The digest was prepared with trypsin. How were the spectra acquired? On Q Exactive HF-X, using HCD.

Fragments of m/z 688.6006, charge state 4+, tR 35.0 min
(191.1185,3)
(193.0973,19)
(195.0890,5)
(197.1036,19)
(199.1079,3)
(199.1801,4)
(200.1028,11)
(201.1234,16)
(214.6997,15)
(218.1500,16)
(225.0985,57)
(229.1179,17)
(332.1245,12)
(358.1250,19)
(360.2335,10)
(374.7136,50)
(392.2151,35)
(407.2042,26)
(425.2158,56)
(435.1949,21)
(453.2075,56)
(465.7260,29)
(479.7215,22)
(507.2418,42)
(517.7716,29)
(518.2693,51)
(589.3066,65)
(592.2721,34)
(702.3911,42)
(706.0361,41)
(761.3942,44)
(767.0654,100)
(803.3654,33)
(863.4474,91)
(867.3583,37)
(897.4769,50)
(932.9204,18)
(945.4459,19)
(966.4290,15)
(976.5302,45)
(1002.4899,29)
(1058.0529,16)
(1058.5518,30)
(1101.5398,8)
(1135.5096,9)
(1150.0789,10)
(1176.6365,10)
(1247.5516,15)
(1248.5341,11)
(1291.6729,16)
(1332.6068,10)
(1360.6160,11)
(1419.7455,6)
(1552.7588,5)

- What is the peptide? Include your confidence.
  IDSHPSPSHSSTVKDSLIDLKDSSAK
ID confidence: high, 99%

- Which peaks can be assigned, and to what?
  int(SH-CO) at 197.10, a2 at 201.12, y2 at 218.15, int(SH) at 225.10, b2 at 229.12, y7++ at 374.71, y4 at 392.22, a4 at 425.22, b4-H2O at 435.19, b4 at 453.21, b9++ at 479.72, y5 at 507.24, y22+++ at 767.07, b8-H2O at 803.37, y8 at 863.45, y17++ at 897.48, y9 at 976.53, b19++ at 1002.49, y20++ at 1058.05, y20++ isotope at 1058.55, y22++ at 1150.08, y11 at 1176.64, y12 at 1291.67, b13 at 1332.61, y13 at 1419.75

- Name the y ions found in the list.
  y2, y4, y5, y7, y8, y9, y11, y12, y13, y17, y20 and y22.

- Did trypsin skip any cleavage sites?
  2: after K14 and K21.